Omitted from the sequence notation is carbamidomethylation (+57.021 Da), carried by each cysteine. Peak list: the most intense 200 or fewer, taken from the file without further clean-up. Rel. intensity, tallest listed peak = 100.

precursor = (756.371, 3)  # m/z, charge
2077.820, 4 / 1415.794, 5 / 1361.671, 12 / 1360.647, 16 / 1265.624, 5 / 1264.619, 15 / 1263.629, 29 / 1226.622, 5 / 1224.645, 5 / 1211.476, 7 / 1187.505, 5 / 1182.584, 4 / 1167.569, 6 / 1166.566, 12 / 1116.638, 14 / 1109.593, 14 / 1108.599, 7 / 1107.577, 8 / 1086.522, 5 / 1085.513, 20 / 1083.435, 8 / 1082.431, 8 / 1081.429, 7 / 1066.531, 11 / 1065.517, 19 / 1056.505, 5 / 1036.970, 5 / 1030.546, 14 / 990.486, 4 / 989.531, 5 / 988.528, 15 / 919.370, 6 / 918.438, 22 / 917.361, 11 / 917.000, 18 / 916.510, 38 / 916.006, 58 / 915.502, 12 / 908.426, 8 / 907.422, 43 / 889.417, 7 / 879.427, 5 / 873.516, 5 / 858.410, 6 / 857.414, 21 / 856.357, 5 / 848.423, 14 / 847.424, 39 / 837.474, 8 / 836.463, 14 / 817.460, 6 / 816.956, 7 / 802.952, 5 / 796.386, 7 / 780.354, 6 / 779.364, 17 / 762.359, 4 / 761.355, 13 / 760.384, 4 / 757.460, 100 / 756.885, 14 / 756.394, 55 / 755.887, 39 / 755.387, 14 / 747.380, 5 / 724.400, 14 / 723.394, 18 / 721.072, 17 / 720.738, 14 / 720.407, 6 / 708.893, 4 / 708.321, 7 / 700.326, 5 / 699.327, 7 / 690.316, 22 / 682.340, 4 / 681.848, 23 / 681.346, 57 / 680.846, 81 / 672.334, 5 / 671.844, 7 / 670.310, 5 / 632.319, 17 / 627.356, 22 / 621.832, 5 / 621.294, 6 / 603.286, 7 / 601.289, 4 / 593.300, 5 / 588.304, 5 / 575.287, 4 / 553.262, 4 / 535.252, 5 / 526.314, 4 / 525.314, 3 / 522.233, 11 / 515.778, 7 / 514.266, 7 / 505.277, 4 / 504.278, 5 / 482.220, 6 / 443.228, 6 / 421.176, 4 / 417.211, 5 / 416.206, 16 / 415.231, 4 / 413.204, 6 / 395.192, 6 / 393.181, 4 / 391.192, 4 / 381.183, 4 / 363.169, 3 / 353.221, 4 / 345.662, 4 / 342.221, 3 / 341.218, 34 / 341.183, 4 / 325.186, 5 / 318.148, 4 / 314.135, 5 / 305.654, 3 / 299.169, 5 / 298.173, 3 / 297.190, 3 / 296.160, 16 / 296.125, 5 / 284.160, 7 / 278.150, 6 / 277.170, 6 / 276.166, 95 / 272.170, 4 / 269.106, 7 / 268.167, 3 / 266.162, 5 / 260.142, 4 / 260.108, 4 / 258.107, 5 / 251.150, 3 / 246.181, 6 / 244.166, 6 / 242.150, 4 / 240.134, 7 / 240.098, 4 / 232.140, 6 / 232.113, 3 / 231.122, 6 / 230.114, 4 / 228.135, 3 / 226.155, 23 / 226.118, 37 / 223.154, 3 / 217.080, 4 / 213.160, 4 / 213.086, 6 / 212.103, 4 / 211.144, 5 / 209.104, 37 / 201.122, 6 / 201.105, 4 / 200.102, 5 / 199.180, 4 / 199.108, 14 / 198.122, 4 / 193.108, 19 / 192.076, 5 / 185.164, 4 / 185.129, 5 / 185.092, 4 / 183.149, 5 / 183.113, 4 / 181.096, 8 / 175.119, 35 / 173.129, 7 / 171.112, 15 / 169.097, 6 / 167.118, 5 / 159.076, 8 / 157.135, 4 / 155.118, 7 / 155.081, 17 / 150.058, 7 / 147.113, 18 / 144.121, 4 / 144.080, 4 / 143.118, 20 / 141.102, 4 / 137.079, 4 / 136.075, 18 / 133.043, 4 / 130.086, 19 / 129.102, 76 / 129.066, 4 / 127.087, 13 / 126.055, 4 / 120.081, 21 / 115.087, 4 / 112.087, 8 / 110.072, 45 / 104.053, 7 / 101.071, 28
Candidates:
1) AHPDTVSAQPPTFASQQLDTR, confident
Theoretical neutral mass: 2266.0978 Da
Bond coverage: 16 of 20
Taxon: Neurospora crassa
Order not fixed by the main ion series: A1-H2, P3-D4, F13-A14
Fragment assignments:
ion	m/z
y1	175.119
y2	276.166
y3	391.192
y4	504.278
y6	760.384
y7	847.424
y9	1065.517
y10	1166.566
y11	1263.629
y11^2+	632.319
y12^2+	680.846
b2	209.104
b4	421.176
b5	522.233
b6	621.294
b7	708.321
b8	779.364
b9	907.422
y10-NH3^2+	575.287
y12-H2O^2+	671.844
y12-NH3^2+	672.334
b6-H2O	603.286
b7-H2O	690.316
b7-H2O^2+	345.662
b8-H2O	761.355
b8-H2O^2+	381.183
b9-H2O	889.417
a6	593.300
a9	879.427
PPT-H2O internal	278.150
PDT-H2O internal	296.125
PPT internal	296.160
PDT internal	314.135
PDTV internal	413.204
PTFA internal	417.211
PPTF internal	443.228
PPTFA internal	514.266
imm Q	101.071
imm H	110.072
imm R-NH3	112.087
imm F	120.081
y2 isotope	277.170
y12^2+ isotope	681.346
y12^2+ 2nd isotope	681.848
b8-H2O isotope	762.359
y7 isotope	848.423
b9 isotope	908.426
y10 isotope	1167.569

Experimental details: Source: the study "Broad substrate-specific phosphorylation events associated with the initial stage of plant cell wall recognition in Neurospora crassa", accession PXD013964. This one is from Neurospora crassa. Recorded for this sample: strain: FGSC 2489; genotype: wild type; medium: Vogel's salts, pre-grown on 2% sucrose; treatment: glucomannodextrins; dose: 2 mM; time: 2 minute. The protease here was trypsin. The measurements were made on Q Exactive.